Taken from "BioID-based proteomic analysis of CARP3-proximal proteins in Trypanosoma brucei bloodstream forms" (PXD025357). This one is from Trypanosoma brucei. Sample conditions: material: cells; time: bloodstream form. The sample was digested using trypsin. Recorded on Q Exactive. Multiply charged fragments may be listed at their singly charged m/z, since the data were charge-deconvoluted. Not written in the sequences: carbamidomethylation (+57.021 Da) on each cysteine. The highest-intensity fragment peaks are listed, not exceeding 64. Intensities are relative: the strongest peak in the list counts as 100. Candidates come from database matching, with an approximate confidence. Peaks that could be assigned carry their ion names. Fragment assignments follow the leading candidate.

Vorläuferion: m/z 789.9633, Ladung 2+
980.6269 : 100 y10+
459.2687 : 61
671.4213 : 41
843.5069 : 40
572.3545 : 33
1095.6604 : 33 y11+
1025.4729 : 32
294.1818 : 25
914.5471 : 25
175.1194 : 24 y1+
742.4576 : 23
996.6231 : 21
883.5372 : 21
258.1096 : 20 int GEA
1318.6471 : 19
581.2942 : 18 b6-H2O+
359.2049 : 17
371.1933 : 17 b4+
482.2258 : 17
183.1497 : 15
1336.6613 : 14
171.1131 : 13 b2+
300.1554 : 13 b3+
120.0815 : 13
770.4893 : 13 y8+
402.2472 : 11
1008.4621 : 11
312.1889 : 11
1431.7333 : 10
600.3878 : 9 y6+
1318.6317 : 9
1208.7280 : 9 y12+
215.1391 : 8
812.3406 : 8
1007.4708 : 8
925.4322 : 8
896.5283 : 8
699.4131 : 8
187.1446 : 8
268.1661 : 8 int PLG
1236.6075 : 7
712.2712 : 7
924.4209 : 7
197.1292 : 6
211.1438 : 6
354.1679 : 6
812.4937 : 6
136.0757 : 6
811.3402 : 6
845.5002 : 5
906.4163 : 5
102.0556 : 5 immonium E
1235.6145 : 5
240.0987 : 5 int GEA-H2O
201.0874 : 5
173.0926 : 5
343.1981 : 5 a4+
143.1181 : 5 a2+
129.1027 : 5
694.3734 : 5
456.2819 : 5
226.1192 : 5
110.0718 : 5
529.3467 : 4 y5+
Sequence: LGEALDPLGLAGALLR [0.99]
Modified residues: none
Calculated mass: 1577.9141 Da
Mass error: -1.3 ppm
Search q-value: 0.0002
Source protein: Ubiquitin carboxyl-terminal hydrolase, putative (Tb11.01.7760, Q381H6)
Protein positions: 71-86
Observed mass: 1577.912 Da